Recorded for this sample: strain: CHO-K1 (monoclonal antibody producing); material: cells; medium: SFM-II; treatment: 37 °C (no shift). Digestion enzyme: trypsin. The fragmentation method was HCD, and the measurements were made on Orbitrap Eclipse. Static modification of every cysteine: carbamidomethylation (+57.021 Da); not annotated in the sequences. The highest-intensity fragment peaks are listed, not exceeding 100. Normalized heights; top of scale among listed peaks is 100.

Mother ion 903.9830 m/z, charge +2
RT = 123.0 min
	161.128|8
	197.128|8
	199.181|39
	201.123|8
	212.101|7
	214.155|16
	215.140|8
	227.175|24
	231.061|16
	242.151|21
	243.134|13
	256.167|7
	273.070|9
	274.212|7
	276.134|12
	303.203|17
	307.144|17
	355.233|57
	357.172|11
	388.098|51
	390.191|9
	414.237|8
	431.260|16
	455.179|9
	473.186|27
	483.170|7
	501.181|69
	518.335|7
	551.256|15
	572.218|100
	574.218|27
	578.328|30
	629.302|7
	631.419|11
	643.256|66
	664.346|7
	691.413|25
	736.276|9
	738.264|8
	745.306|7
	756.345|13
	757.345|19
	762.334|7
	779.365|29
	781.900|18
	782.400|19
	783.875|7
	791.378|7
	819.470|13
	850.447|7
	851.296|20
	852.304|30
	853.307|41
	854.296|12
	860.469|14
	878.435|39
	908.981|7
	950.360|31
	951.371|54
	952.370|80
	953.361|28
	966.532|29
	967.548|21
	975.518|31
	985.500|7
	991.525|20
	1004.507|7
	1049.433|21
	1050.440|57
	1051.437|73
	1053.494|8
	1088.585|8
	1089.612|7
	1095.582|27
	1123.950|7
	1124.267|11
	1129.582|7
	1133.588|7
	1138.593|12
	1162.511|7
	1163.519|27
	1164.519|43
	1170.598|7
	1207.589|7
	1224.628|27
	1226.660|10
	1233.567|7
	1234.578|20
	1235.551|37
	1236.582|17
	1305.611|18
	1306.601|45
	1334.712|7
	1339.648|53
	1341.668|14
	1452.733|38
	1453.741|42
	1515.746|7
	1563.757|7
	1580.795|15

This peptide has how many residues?
15 amino acid residues.

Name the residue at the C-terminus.
Lysine, i.e. K.

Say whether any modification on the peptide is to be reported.
No, none to report.

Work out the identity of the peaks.
a2 at 199.18; b2 at 227.18; y3 at 303.20; b3 at 355.23; y4-NH3 at 414.24; y4 at 431.26; y5 at 578.33; y6 at 691.41; y13-H2O^2+ at 781.90; y13-H2O^2+ M+1 at 782.40; y7 at 819.47; y8 at 966.53; y9 at 1095.58; y10-NH3 at 1207.59; y10 at 1224.63; y11 at 1339.65; y12 at 1452.73; y12 M+1 at 1453.74; y13-NH3 at 1563.76; y13 at 1580.80

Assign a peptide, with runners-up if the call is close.
LLQLDEEFQLFQGVK
Reliability: 0.99
Runners-up: none close

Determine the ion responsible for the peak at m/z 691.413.
The signal at m/z 691.413 corresponds to y6, namely the last 6 residues (LFQGVK), charge 1+.